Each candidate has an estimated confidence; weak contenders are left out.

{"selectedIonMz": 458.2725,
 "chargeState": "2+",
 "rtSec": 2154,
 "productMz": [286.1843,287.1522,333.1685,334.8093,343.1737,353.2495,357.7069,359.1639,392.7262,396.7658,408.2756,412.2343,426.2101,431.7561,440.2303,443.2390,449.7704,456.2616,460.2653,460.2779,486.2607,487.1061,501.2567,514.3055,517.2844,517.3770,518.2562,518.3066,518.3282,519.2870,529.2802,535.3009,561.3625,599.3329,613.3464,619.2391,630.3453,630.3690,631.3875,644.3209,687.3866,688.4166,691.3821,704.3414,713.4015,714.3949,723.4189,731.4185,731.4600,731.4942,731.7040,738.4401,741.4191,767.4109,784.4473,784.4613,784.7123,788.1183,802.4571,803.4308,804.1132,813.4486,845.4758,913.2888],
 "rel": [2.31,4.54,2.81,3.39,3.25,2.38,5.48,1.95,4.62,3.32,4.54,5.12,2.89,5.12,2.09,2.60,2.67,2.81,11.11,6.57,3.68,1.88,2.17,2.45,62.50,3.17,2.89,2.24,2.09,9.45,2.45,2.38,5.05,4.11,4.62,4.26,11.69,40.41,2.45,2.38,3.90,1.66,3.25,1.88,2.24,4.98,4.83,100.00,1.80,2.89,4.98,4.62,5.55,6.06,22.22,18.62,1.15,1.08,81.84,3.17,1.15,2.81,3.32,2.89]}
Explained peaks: 343.1737 internal GWV; 392.7262 y7-H2O++; 443.2390 y3-NH3; 456.2616 internal LGWV; 460.2653 y3; 517.2844 y4; 613.3464 y5-NH3; 630.3690 y5; 713.4015 y6-H2O; 714.3949 y6-NH3; 723.4189 b7-H2O; 731.4185 y6; 741.4191 b7; 784.4473 y7-H2O; 802.4571 y7
Suggested sequence: IATLGWVR
Confidence: 99%
Modified residues: none; Calculated monoisotopic mass: 914.5338 Da; Precursor mass error: -3.6 ppm; Explained intensity: 66%; From protein: Glutathione S-transferase (CCNA_01376, A0A0H3C976); Protein positions: 184-191; Protein's organism: Caulobacter vibrioides; Measured neutral mass: 914.530 Da; Residues whose order the peaks leave open: W6-V7

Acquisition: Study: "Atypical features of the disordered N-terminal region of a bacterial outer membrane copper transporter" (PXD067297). The sample under study is from Caulobacter vibrioides NA1000. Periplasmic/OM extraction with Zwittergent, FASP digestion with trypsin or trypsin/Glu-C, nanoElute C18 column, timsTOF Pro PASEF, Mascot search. Sample conditions: strain: NA1000; medium: PYE. Digestion: trypsin. Instrument of acquisition: timsTOF Pro.